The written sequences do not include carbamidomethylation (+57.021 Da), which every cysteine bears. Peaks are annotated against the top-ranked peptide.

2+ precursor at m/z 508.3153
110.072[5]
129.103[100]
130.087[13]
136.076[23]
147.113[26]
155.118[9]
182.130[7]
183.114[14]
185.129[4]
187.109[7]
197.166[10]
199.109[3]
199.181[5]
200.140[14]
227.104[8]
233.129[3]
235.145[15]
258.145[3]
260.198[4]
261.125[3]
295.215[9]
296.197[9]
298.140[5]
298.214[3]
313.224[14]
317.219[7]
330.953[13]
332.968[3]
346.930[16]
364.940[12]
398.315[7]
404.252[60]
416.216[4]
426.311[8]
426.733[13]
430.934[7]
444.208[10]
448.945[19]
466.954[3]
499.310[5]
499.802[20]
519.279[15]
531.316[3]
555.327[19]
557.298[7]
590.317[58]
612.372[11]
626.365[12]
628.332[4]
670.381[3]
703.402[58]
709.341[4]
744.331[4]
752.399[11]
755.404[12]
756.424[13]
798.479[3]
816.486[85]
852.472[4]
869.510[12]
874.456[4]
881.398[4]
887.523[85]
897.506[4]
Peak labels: 147.113 y1 +K; 260.198 y2 +L; 317.219 y3 +G; 404.252 y4 +S; 519.279 y5 +D; 590.317 y6 +A; 703.402 y7 +I; 816.486 y8 +L; 887.523 y9 +A; 200.140 b2 +KA; 313.224 b3 +L; 426.311 b4 +I; 612.372 b6 +AD; 756.424 b8 +SG; 869.510 b9 +L; 129.103 y1-H2O; 130.087 y1-NH3; 798.479 y8-H2O; 182.130 b2-H2O; 183.114 b2-NH3; 295.215 b3-H2O; 296.197 b3-NH3; 398.315 a4; 499.310 prec-H2O 2+; 499.802 prec-NH3 2+; 185.129 internal AL; 258.145 internal SGL; 298.214 internal ALI
Potential peptides:
* KALIADSGLK (prob. 99%)
PTMs: none | Elemental formula: C45H82N12O14 | Calculated monoisotopic mass: 1014.6073 Da | Mass error: +8.6 ppm | Matched intensity: 70% | From protein: Succinate--CoA ligase [ADP-forming] subunit beta, mitochondrial (SUCLA2, Q9P2R7) | Residues whose order the peaks leave open: none

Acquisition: Derived from Homo sapiens. Tandem mass spectra were obtained by HCD.